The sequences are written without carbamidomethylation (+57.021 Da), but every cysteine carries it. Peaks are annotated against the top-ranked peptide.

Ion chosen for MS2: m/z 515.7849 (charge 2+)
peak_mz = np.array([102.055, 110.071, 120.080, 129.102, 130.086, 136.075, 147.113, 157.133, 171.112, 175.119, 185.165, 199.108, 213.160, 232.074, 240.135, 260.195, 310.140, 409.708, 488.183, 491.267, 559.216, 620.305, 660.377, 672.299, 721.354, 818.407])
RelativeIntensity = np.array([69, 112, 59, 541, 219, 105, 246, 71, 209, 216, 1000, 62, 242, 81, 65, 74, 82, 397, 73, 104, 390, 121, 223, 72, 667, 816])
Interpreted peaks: 147.113 is y1 | 260.195 is y2 | 491.267 is y4 | 620.305 is y5 | 721.354 is y6 | 818.407 is y7 | 409.708 is y7++ | 213.160 is b2 | 129.102 is y1-H2O | 130.086 is y1-NH3 | 185.165 is a2 | 171.112 is int PT-CO | 199.108 is int PT | 232.074 is int CA | 488.183 is int PTEC | 559.216 is int PTECA | 672.299 is int PTECAI | 102.055 is immonium E
Plausible peptides:
  VIPTECAIK (confidence 0.99)
Modified residues: only the fixed ones
Formula: C45H79N11O14S
Mass error: +2.3 ppm
Intensity explained: 85%
From protein: Serine/threonine-protein kinase RIO3 (RIOK3, O14730)
Location: 282-290
Neutral mass: 1029.555 Da
Residues the ladder does not order: V1-I2, C6-A7

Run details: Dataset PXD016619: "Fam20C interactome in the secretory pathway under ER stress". The sample material stems from Homo sapiens. Recorded for this sample: strain: HepG2; material: cells; genotype: FLAG-tagged Fam20C overexpression; extract: anti-FLAG immunoprecipitation, in-gel digest. Proteins were cut into peptides with trypsin. MS2 spectra: HCD, acquired on Q Exactive.